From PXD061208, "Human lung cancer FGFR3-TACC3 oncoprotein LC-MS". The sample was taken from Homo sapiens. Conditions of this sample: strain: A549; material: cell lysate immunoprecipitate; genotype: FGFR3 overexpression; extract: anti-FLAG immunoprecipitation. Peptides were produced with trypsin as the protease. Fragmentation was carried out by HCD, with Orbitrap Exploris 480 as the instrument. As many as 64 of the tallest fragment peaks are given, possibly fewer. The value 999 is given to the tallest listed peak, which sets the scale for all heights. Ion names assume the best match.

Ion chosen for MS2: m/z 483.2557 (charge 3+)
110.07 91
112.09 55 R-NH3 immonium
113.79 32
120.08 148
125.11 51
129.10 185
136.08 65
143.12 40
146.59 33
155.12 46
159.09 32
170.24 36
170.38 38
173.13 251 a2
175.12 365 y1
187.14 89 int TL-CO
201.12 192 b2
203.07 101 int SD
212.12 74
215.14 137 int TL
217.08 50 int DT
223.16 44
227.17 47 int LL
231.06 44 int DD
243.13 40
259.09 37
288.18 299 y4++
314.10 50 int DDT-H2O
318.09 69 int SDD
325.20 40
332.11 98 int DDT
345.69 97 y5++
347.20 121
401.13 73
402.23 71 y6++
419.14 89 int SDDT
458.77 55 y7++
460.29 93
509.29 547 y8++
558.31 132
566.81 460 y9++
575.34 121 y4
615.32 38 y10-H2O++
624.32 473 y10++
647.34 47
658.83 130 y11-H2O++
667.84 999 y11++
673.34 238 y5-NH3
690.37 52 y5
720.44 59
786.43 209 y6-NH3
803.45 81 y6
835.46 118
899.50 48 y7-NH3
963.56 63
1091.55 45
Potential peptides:
* LSDDTLLDIMRR (99%)
Modified residues: none | Chemical formula: C60H106N18O21S | Precursor mass error: -3.3 ppm | Protein: Hexokinase HKDC1 (HKDC1, Q2TB90) | Protein's organism: Homo sapiens